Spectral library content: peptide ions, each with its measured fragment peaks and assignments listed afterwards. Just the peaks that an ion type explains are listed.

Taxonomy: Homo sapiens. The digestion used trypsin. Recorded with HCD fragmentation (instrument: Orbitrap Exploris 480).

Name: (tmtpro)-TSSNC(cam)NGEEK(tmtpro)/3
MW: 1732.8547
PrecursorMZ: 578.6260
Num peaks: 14
305.214 62 intact tag
378.267 11 a1
406.262 49 b1
451.320 100 y1
475.283 12 b2-H2O
493.294 32 b2
552.332 10 a3
562.315 19 b3-H2O
562.352 34 y2-H2O
580.326 28 b3
580.363 73 y2
666.375 8 a4
694.369 40 b4
766.427 14 y4
P(correct): 0.99

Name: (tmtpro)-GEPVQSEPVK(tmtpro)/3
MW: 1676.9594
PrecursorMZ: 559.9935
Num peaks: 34
169.133 25 int. PV-CO
188.103 1 int. QS-CO
189.087 2 int. SE-CO
197.128 7 int. PV
198.087 15 int. QS-H2O
199.071 5 int. SE-H2O
209.092 2 int. EP-H2O
216.098 4 int. QS
217.082 3 int. SE
227.102 2 int. EP
305.214 5 intact tag
324.224 12 y3(2+)
325.187 3 int. PVQ
327.130 5 int. QSE-H2O
345.141 1 int. QSE
362.236 9 b1
451.320 56 y1
463.283 9 a2
473.267 2 b2-H2O
491.278 100 b2
550.388 22 y2
588.331 20 b3
647.441 52 y3
659.404 21 a4
669.387 2 b4-H2O
687.399 46 b4
758.472 2 y4-H2O
776.485 1 y4
787.465 2 a5
815.457 5 b5
863.515 3 y5
884.478 4 b6-H2O
902.491 2 b6
1031.531 2 b7
P(correct): 0.99

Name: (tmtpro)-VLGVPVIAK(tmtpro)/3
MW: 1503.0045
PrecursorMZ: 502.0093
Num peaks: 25
157.134 4 int. IA-CO
169.134 58 int. VP-CO
185.128 2 int. IA
185.165 3 int. VI-CO
197.129 42 int. VP
213.160 1 int. VI
305.215 11 intact tag
310.213 5 int. PVI
376.288 16 a1
381.251 1 int. PVIA
404.283 34 b1
451.320 40 y1
489.371 1 a2
517.367 18 b2
522.357 74 y2
546.394 1 a3
574.389 100 b3
635.442 45 y3
645.462 24 a4
673.457 98 b4
734.510 8 y4
770.509 2 b5
831.564 2 y5
841.584 2 a6
869.579 10 b6
P(correct): 0.99

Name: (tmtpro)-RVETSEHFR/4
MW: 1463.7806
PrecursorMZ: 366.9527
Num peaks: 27
110.071 100 imm H
112.087 7 imm R-NH3
120.081 14 imm F
158.092 9 y1-NH3
175.119 38 y1
230.127 20 y3(2+)
231.162 11 b1(2+)
249.099 4 int. EH-H2O
257.140 4 int. HF-CO
267.109 3 int. EH
280.696 3 b2(2+)
285.135 4 int. HF
285.643 3 y4-H2O(2+)
305.161 7 y2-NH3
305.214 12 intact tag
322.188 50 y2
345.217 8 b3(2+)
386.735 3 b4-H2O(2+)
395.740 3 b4(2+)
430.253 5 b5-H2O(2+)
439.256 3 b5(2+)
442.219 4 y3-NH3
459.247 19 y3
503.778 6 b6(2+)
570.280 4 y4-H2O
588.290 4 y4
675.322 5 y5
P(correct): 0.99